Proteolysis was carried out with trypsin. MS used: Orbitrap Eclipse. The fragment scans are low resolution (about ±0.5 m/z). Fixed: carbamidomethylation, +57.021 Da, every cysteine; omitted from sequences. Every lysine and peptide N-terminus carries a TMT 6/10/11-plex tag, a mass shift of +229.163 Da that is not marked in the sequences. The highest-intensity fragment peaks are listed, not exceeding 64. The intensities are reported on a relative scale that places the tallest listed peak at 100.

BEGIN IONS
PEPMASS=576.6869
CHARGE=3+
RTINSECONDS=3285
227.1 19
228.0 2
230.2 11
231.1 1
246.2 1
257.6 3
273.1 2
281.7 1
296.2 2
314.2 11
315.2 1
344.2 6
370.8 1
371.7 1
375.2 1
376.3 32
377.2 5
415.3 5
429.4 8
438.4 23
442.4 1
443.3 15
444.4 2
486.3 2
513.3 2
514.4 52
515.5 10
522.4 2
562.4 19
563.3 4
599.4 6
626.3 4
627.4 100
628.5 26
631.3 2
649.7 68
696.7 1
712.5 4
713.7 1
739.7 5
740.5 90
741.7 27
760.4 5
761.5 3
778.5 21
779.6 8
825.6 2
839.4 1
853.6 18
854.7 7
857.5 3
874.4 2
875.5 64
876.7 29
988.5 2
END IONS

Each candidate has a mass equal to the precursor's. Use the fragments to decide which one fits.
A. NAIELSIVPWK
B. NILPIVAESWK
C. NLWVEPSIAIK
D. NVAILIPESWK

D. Matched b and y ion counts: 6 for A, 6 for B, 5 for C and 14 for D.

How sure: 99%
Marked peaks: b4+ (627.4), b5+ (740.5), y5+ (875.5), b3+ (514.4), y1+ (376.3), y5+ 13C (876.7), b4+ 13C (628.5), y5++ (438.4), y4+ (778.5), y2+ (562.4), b6+ (853.6), b2+ (443.3), b4++ (314.2), b3+ 13C (515.5), y4+ 13C (779.6), y5-H2O++ (429.4), b6+ 13C (854.7), b1+ (344.2), y4-H2O+ (760.4), a2+ (415.3), y1+ 13C (377.2), y2+ 13C (563.3), y5-H2O+ (857.5), y3-H2O+ (631.3), b2+ 13C (444.4), y6+ (988.5)